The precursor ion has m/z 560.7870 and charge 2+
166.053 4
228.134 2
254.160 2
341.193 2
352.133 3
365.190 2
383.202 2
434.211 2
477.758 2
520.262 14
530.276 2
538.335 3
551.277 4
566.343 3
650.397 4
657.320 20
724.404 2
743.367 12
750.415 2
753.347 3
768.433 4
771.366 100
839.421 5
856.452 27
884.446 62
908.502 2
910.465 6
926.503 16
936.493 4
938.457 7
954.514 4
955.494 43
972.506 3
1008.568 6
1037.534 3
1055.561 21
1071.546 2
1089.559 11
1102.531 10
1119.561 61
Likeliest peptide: RPEHHNLAF, probability 0.99
Modified residues: none
Error: +1.8 ppm
Bond coverage: 7 of 8
Species: Homo sapiens
Observed mass: 1119.559 Da
Assigned peaks:
771.366,b6
884.446,b7
955.494,b8
856.452,a7
657.320,b5
520.262,b4
743.367,a6
938.457,b8-NH3
753.347,b6-H2O
254.160,b2
383.202,b3
228.134,int. NL
365.190,b3-H2O
434.211,y7++
Probable co-eluting peptide: SPRPKTTWM[+15.9949] (2+, m/z 560.28): y1 166.053, b3 341.193, y2 352.133, b5 566.343, b7 768.433, b8 954.514

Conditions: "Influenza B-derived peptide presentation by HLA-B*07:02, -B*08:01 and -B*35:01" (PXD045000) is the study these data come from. The specimen is from Homo sapiens. Experimental condition: strain: C1R.B*07:02; material: B-lymphoblastoid cells; genotype: transfected with HLA-B*07:02; treatment: uninfected; extract: HLA class I peptides immunopurified with W6/32 antibody; fraction: pool 5. Proteolytic digestion was not part of the sample preparation. Tandem mass spectra were obtained on Q Exactive.